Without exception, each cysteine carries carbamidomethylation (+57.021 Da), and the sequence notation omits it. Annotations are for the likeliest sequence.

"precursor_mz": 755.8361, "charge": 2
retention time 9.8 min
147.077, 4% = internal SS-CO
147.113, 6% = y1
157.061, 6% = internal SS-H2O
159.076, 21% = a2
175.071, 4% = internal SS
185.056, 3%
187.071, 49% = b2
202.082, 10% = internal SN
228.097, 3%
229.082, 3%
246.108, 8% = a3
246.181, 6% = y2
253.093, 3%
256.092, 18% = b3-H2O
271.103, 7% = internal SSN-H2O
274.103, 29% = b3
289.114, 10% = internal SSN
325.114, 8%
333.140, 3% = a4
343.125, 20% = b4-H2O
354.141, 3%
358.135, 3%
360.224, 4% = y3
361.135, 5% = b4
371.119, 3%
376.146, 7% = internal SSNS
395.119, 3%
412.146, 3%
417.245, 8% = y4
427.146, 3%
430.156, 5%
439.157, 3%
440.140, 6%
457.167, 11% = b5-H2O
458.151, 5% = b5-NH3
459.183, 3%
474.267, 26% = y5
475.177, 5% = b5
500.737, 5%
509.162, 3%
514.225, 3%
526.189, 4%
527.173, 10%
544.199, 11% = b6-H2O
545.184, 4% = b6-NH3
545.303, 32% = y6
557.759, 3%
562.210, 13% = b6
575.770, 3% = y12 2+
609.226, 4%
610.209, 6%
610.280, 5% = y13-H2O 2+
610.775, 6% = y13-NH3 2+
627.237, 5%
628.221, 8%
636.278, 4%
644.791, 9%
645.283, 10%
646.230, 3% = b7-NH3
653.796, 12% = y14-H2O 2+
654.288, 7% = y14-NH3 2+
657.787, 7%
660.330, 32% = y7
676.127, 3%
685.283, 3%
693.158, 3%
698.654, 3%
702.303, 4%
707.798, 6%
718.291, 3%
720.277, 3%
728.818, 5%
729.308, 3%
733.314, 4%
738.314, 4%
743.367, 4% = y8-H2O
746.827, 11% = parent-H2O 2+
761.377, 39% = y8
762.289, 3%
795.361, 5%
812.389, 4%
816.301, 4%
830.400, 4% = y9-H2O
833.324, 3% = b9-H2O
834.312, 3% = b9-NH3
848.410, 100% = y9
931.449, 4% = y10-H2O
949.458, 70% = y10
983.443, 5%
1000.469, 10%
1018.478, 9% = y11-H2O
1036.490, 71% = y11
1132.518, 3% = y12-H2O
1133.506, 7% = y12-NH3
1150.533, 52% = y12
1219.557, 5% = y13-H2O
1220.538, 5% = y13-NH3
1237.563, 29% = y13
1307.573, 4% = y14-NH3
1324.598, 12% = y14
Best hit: DASSNSTSTDAGGNVK
Confidence in the match: 99%
Close rivals: none
PTMs: none
Mass error: +2.2 ppm
Share of listed intensity explained: 80%
Bonds covered: 14 of 15
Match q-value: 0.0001
Protein: AP2 domain transcription factor AP2XI-2 (AP2XI2, A0A125YJB8)
Organism: Toxoplasma gondii

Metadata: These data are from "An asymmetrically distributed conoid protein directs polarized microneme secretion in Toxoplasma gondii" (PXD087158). This sample is of Toxoplasma gondii ME49 origin. Biotinylated proteins enriched on streptavidin magnetic beads, separated by SDS-PAGE, in-gel reduced, alkylated and trypsin-digested; peptides analysed by LC-MS/MS on Orbitrap Astral and Orbitrap Eclipse. Experimental condition: extract: streptavidin enrichment of biotinylated proteins, in-gel tryptic digest. Proteins were proteolysed with trypsin.